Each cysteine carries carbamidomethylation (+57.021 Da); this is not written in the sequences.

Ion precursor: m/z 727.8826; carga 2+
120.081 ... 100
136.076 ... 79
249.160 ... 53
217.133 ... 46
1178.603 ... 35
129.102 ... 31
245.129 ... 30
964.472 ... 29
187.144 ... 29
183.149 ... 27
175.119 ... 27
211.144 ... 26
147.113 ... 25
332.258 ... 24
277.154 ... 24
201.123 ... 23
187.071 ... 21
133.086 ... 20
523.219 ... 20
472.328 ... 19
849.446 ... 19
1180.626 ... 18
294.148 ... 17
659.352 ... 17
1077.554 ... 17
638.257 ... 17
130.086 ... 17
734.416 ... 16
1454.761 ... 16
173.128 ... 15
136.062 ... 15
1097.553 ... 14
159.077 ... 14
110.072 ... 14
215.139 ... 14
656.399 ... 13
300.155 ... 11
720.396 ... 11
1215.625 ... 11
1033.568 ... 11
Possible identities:
1) YLTLDDFDAILR (confidence 0.99)
Elemental formula: C67H103N15O21; Monoisotopic mass: 1453.7453 Da; Intensity explained: 51%; Bond coverage: 7 of 11; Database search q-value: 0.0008; Neutral mass: 1453.751 Da; Order not fixed by the main ion series: Y1-L2, F7-D8, A9-L11
Peak assignments:
m/z 120.081: F immonium
m/z 136.076: Y immonium
m/z 159.077: internal DA-CO
m/z 175.119: y1
m/z 187.071: internal DA
m/z 187.144: internal LT-CO
m/z 215.139: internal LT
m/z 249.160: a2
m/z 277.154: b2
m/z 300.155: internal DAI
m/z 472.328: y4
m/z 734.416: y6
m/z 849.446: y7
m/z 964.472: y8
m/z 1077.554: y9
m/z 1178.603: y10

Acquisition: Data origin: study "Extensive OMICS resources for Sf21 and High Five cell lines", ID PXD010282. Species in the dataset: Spodoptera frugiperda and Trichoplusia ni. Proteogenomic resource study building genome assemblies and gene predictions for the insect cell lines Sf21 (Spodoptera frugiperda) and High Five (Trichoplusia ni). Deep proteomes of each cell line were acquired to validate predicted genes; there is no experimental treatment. The sample: strain: Sf21; material: cells; extract: tryptic peptides, high pH reversed-phase prefractionated; method: MaxQuant Andromeda peak list, HCD FTMS. Digestion protease: trypsin. Where isotope peaks gave a fragment's charge, it was converted to its singly charged m/z.